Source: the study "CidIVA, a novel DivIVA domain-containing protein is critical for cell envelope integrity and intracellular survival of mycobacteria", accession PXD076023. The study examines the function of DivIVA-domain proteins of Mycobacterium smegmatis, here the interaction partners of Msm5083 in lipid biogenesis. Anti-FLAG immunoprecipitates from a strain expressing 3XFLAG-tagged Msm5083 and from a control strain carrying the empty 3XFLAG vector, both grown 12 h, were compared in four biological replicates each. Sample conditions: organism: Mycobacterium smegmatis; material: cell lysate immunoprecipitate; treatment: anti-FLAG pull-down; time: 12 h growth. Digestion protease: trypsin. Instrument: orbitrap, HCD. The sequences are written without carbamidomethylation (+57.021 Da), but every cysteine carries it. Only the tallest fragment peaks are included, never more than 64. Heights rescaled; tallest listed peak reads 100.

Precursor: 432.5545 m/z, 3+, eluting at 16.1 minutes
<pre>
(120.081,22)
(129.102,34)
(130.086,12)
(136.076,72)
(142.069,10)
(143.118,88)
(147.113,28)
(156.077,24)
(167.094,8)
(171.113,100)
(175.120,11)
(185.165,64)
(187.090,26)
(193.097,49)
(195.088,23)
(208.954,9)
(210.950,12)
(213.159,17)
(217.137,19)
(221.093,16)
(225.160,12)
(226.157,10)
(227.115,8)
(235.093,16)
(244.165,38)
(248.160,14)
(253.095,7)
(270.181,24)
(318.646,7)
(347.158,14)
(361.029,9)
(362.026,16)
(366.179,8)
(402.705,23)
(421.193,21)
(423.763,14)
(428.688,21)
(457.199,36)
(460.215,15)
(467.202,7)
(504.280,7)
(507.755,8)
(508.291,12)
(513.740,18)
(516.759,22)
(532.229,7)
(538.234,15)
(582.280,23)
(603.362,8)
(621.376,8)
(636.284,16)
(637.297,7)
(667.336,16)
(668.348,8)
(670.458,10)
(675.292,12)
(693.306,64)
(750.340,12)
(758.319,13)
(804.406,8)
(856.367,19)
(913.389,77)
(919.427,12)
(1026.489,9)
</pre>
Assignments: 156.077 is y1 +H, 227.115 is y2 +A, 421.193 is y4 +GH, 636.284 is y6 +SQ, 318.646 is y6++, 693.306 is y7 +G, 347.158 is y7++, 856.367 is y8 +Y, 428.688 is y8++, 913.389 is y9 +G, 457.199 is y9++, 513.740 is y10++ +I, 171.113 is b2 +VA, 270.181 is b3 +V, 532.229 is y5-NH3, 675.292 is y7-H2O, 143.118 is a2, 167.094 is int(GH-CO), 185.165 is int(VI-CO), 193.097 is int(GY-CO), 195.088 is int(GH), 213.159 is int(VI), 221.093 is int(GY), 136.076 is Y immonium
Candidates:
1) VAVIGYGSQGHAH (confidence 99%)
Modifications: none
Formula: C57H86N18O17
Calculated mass: 1294.6418 Da
Bonds covered: 9 of 12
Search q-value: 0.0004